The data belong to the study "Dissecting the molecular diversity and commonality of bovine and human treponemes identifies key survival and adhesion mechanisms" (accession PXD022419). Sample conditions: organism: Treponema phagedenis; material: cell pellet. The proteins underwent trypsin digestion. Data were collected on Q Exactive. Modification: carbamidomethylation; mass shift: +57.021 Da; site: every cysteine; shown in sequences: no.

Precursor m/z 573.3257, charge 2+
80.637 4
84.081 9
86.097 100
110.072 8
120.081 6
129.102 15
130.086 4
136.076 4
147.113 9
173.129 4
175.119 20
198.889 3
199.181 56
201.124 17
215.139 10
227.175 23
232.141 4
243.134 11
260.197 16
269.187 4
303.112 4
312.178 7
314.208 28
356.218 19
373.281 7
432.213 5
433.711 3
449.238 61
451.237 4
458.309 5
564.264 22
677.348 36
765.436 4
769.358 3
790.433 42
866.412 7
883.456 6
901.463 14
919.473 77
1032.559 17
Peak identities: 86.10 (imm L/I), 110.07 (imm H), 175.12 (y1), 199.18 (a2), 215.14 (internal-IE-CO), 227.18 (b2), 243.13 (internal-IE), 312.18 (y2), 356.22 (b3), 432.21 (y3-NH3), 449.24 (y3), 451.24 (y7-H2O 2+), 564.26 (y4), 677.35 (y5), 790.43 (y6), 901.46 (y7-H2O), 919.47 (y7), 1032.56 (y8)
Suggested sequence: IIEIIDHHR (confidence 99%)
Modifications: none | Formula: C51H84N16O14 | Monoisotopic mass: 1144.6353 Da | Precursor error: +1.4 ppm | Cleavages seen: 8 of 8 | Precursor neutral mass: 1144.637 Da | Residues the ladder does not order: none